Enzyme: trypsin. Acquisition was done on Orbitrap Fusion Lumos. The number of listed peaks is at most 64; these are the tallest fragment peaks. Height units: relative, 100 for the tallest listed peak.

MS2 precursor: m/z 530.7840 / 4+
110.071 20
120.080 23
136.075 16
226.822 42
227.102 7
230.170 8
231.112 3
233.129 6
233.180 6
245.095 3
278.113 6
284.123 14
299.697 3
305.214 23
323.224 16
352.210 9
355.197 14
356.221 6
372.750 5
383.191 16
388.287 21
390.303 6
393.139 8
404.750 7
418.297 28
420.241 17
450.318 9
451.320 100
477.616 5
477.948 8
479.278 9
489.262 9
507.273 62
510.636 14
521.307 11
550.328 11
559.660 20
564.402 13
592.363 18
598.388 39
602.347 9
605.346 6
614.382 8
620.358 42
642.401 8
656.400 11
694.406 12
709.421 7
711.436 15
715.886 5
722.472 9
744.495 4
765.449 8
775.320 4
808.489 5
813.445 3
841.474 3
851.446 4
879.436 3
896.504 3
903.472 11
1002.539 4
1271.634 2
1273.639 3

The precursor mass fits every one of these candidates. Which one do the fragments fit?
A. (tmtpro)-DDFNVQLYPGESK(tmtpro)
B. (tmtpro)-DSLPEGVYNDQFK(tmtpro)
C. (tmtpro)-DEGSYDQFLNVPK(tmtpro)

Choice B, (tmtpro)-DSLPEGVYNDQFK(tmtpro). Matched fragment ions of the b and y series: 2 for A, 9 for B and 2 for C.

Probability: 99%
What each peak is:
120.08,F immonium
136.08,Y immonium
227.10,int PE
278.11,int YN
284.12,int PEG
299.70,y(2)^2
305.21,intact tag
383.19,int PEGV
393.14,int YND
420.24,b(1)
451.32,y(1)
479.28,a(2)
489.26,b(2)-H2O
507.27,b(2)
592.36,a(3)
598.39,y(2)
602.35,b(3)-H2O
620.36,b(3)
709.42,y(3)-NH3
841.47,y(4)
903.47,b(6)
1002.54,b(7)
Probable co-eluting peptide: (tmtpro)-IFEANK(tmtpro)PM(ox)LK(tmtpro), charge 4, m/z 530.57; its peaks: y(2) 564.40, b(3) 694.41, y(3) 711.44, b(4) 765.45, y(4) 808.49